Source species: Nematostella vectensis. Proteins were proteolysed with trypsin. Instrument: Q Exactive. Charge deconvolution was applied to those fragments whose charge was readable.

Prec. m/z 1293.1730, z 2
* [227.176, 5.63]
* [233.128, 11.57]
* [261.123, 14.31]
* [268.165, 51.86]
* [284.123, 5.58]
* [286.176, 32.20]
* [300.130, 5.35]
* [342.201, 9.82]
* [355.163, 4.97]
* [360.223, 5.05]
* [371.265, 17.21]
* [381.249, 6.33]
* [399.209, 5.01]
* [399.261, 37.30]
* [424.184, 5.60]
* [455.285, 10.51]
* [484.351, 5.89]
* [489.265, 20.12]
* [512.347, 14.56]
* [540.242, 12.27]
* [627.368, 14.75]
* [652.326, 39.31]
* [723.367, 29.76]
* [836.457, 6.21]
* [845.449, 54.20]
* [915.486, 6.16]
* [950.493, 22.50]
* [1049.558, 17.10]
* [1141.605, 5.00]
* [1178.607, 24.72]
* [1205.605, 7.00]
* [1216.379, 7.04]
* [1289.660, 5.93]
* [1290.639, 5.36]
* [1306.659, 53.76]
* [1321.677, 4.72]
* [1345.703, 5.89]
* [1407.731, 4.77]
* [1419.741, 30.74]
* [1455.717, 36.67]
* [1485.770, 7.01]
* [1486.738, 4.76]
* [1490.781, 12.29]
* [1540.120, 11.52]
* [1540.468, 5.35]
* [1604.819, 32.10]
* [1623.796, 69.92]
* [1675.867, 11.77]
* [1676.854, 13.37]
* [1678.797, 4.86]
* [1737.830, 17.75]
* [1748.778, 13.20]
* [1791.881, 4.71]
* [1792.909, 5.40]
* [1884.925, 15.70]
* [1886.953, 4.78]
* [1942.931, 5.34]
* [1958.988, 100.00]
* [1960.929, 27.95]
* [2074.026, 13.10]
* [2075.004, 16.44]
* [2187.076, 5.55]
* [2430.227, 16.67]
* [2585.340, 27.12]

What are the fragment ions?
* 360.223 = y3
* 489.265 = y4
* 652.326 = y5
* 723.367 = y6
* 836.457 = y7
* 950.493 = y8
* 1049.558 = y9
* 1178.607 = y10
* 1306.659 = y11
* 1419.741 = y12
* 1490.781 = y13
* 1604.819 = y14
* 1675.867 = y15
* 1958.988 = y18
* 2074.026 = y19
* 2187.076 = y20
* 286.176 = b3
* 399.261 = b4
* 512.347 = b5
* 627.368 = b6
* 1407.731 = b14
* 268.165 = b3-H2O
* 381.249 = b4-H2O
* 371.265 = a4
* 484.351 = a5
* 2585.340 = precursor
* 227.176 = internal LL
* 284.123 = internal DPA
* 342.201 = internal LLD
* 355.163 = internal PADA
* 455.285 = internal LLLD
* 540.242 = internal PADANA

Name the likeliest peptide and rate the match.
ATLLLDPADANAIQEVNLAYENVK (0.99)

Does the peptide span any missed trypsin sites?
No, none.

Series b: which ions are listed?
b3, b4, b5, b6 and b14.

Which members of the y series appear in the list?
y3, y4, y5, y6, y7, y8, y9, y10, y11, y12, y13, y14, y15, y18, y19 and y20.